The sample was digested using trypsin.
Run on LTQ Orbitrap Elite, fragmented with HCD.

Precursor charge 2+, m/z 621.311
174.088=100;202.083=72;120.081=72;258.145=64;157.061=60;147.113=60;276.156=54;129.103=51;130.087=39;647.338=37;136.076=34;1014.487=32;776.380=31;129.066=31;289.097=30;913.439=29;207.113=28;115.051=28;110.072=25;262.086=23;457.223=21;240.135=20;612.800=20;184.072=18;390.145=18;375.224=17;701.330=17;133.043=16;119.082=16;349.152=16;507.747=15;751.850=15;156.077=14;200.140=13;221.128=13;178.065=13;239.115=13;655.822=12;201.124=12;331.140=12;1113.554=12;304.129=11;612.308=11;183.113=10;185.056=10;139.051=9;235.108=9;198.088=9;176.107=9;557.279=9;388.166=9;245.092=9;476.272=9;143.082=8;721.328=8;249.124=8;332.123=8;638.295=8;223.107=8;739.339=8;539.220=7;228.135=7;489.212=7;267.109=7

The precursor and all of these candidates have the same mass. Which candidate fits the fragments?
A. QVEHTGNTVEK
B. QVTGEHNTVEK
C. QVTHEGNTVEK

C, QVTHEGNTVEK.

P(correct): 0.99
What each peak is: Imm-H = 110.072; y1-H2O = 129.103; y1-NH3 = 130.087; y1 = 147.113; a2 = 200.140; b2 = 228.135; y2-H2O = 258.145; y2 = 276.156; y3 = 375.224; y8++ = 457.223; y4 = 476.272; y9++ = 507.747; y10++ = 557.279; precursor-H2O++ = 612.308; precursor-NH3++ = 612.800; y6 = 647.338; y7 = 776.380; y8 = 913.439; y9 = 1014.487; y10 = 1113.554